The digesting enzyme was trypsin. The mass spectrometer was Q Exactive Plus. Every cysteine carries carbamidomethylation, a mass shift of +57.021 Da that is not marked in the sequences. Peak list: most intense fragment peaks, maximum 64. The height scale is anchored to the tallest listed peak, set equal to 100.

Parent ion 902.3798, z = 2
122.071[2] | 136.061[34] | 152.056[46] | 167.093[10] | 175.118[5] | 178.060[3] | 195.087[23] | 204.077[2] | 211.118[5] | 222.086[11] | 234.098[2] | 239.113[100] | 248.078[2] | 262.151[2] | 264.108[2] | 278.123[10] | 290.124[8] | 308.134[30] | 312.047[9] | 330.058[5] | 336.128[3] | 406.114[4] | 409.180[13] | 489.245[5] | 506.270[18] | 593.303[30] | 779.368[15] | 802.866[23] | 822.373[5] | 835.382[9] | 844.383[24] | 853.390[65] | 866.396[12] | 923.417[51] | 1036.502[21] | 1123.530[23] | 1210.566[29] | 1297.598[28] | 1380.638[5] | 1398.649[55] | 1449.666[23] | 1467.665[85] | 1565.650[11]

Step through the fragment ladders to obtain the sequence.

Precursor at m/z 902.3798 and 2+, hence neutral mass 1802.745 Da.

y ladder as read from the C-terminus, with water plus a proton (19.018) as the base:
y1 175.118: +156.100 = R
y2 262.151: +87.033 = S
y4 506.270: +244.119 = tentatively F + P, or L/I + M, order unknown
y5 593.303: +87.033 = S
y? 779.368: +186.065 = tentatively W, or A + D, or E + G, order unknown
y? 866.396: +87.028 = S
y? 923.417: +57.021 = G
y? 1036.502: +113.085 = L/I
y? 1123.530: +87.028 = S
y? 1210.566: +87.036 = S
y? 1297.598: +87.032 = S
y? 1398.649: +101.051 = T
y? 1565.650: +167.001 = S(+79.97)
MH+ minus the last y ion: 238.10 = tentatively H + T, order unknown

Here is the b series, read from the N-terminus and starting from a proton (1.007):
b2 239.113: +238.106 = tentatively H + T, order unknown
b3 406.114: +167.001 = S(+79.97)

These singly charged ions give only part of the sequence: {238.106}S(ph)TSSSLGS{186.065}S{244.119}SR. L = Leu or Ile.

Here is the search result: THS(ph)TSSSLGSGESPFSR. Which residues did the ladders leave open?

- TH: calculated 238.107, observed 238.106
- GE: calculated 186.064, observed 186.065
- PF: calculated 244.121, observed 244.119
Calculated mass 1802.747 Da; observed 1802.745 Da.

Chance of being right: 98%
Peak assignments:
239.113: b2
1467.665: y15-H3PO4
853.390: prec-H3PO4^2
1398.649: y14
923.417: y9
308.134: b3-H3PO4
593.303: y5
1210.566: y12
1297.598: y13
1123.530: y11
802.866: y16-H3PO4^2
1036.502: y10
506.270: y4
779.368: y7
409.180: b4-H3PO4
866.396: y8
1565.650: y15
175.118: y1
211.118: a2
489.245: y4-NH3
1380.638: y14-H2O
406.114: b3
262.151: y2